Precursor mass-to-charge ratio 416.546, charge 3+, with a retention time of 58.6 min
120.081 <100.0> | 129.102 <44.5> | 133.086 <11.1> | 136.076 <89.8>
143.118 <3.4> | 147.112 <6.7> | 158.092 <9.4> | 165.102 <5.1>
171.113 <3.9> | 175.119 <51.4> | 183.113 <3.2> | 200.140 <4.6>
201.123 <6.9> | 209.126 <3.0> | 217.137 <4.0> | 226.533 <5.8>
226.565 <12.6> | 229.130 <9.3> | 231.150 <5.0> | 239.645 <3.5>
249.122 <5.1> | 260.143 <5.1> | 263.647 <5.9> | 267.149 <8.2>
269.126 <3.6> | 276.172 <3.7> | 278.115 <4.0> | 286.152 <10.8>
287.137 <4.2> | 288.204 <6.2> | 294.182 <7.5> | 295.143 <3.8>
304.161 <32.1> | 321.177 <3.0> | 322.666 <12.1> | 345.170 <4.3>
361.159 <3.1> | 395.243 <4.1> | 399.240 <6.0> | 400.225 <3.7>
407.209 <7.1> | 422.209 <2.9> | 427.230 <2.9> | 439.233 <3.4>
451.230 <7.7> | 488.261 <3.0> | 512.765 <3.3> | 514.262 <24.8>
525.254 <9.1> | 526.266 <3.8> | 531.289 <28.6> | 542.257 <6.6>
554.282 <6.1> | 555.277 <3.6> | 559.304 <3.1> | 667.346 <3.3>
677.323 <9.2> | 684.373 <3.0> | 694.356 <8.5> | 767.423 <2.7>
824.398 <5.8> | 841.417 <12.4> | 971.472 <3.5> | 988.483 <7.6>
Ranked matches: {"MKFFYNLER": "almost certain"}
Elemental formula: C59H86N14O14S
Cleavages seen: 7 of 8
Protein: Uncharacterized protein (Ferpe_1141, H9UCJ9)
Taxon: Fervidobacterium pennivorans
Measured neutral mass: 1246.616 Da
Ions assigned: 120.081: F immonium, 136.076: Y immonium, 158.092: y1-NH3, 175.119: y1, 209.126: y3++, 260.143: b2, 267.149: FF-CO internal, 269.126: b4-NH3++, 276.172: KF internal, 278.115: YN internal, 286.152: y2-H2O, 287.137: y2-NH3, 295.143: FF internal, 304.161: y2, 399.240: y3-H2O, 407.209: b3, 514.262: y4-NH3, 531.289: y4, 554.282: b4, 677.323: y5-NH3, 694.356: y5, 824.398: y6-NH3, 841.417: y6, 971.472: y7-NH3, 988.483: y7

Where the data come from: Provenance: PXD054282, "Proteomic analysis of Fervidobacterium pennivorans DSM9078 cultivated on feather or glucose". The specimen is from Fervidobacterium pennivorans DSM 9078. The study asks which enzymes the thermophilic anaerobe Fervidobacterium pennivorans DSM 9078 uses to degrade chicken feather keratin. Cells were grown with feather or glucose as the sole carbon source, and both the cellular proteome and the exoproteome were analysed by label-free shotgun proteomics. The sample was digested using trypsin. Instrument of acquisition: Orbitrap Exploris 480.